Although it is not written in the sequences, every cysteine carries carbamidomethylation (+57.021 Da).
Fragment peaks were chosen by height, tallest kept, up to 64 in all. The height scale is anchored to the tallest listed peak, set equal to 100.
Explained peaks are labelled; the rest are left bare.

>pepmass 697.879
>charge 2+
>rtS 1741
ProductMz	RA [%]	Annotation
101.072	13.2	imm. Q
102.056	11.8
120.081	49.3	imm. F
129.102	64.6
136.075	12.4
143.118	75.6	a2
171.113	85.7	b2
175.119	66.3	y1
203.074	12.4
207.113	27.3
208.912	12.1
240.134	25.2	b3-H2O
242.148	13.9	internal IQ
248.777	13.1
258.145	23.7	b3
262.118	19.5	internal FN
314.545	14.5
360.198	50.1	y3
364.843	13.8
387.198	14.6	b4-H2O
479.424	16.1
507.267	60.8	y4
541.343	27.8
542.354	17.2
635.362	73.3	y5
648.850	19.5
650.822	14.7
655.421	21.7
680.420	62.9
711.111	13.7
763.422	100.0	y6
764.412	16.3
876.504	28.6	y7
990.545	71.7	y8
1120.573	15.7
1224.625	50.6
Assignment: VASFNIQKFGQR
Confidence: near certain, 99%
Alternatives: none found
Theoretical neutral mass: 1393.7466 Da
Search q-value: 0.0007
Order taken from the database: V1-A2, G10-Q11

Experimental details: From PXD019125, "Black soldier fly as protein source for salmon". Organism(s): Salmo salar. The study tested how diets with graded levels of black soldier fly larvae meal or paste, replacing part of the protein of a fishmeal and plant protein control diet, affect gut health, immune response and the skin mucus proteome of pre-smolt Atlantic salmon. Seven diets (two controls, three larvae meal levels, two larvae paste levels) were fed to triplicate tanks for seven weeks, and skin mucus from three fish per diet was analysed by label-free proteomics. Recorded for this sample: material: skin mucus; time: 7 weeks of feeding. The digest was prepared with trypsin. Mass spectrometer Q Exactive, fragmentation HCD.